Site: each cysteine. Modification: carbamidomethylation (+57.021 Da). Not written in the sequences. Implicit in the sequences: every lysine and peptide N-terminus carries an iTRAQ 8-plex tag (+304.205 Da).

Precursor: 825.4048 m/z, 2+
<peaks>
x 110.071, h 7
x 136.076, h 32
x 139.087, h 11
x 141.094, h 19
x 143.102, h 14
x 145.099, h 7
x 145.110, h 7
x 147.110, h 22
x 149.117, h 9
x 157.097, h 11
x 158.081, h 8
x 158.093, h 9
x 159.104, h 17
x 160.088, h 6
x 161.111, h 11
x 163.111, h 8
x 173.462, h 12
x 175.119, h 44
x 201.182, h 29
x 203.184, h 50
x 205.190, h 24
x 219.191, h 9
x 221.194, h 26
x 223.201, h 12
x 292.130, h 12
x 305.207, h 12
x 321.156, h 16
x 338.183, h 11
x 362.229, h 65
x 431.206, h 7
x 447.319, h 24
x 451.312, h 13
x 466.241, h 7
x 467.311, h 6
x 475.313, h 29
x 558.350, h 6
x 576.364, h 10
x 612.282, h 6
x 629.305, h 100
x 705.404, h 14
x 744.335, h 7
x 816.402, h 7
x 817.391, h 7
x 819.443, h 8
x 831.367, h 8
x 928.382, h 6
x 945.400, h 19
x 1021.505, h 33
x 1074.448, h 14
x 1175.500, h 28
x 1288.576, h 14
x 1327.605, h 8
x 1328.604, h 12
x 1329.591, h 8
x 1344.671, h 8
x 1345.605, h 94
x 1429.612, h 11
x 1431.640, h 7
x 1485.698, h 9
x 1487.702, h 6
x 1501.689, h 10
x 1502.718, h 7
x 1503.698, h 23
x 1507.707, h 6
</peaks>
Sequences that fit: {"GLTENSDYQYR": "near certain"}
Monoisotopic mass: 1648.8000 Da | Matched intensity: 48% | Bond coverage: 10 of 10 | Observed mass: 1648.795 Da
What each peak is: 175.119 = y1 | 338.183 = y2 | 466.241 = y3 | 629.305 = y4 | 744.335 = y5 | 831.367 = y6 | 945.400 = y7 | 1074.448 = y8 | 1175.500 = y9 | 1288.576 = y10 | 362.229 = b1 | 475.313 = b2 | 576.364 = b3 | 705.404 = b4 | 819.443 = b5 | 1021.505 = b7 | 158.093 = y1-NH3 | 321.156 = y2-NH3 | 612.282 = y4-NH3 | 928.382 = y7-NH3 | 558.350 = b3-H2O | 447.319 = a2 | 816.402 = parent-H2O 2+ | 292.130 = internal YQ | 136.076 = imm(Y)

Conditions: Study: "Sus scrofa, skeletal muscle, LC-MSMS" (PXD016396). Species of origin: Sus scrofa domesticus. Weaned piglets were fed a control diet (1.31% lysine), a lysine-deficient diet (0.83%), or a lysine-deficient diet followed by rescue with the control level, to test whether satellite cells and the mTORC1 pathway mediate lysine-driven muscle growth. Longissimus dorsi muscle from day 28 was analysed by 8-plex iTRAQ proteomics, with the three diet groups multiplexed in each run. Recorded for this sample: run type: fraction series; strain: Duroc x Landrace x Large White crossbred; material: longissimus dorsi skeletal muscle; multiplexed diets: control (1.31% lysine), lysine deficiency (0.83% lysine), lysine rescue, pooled reference; fraction: 8. Proteolysis: trypsin. Fragmentation: HCD; instrument: Orbitrap Fusion.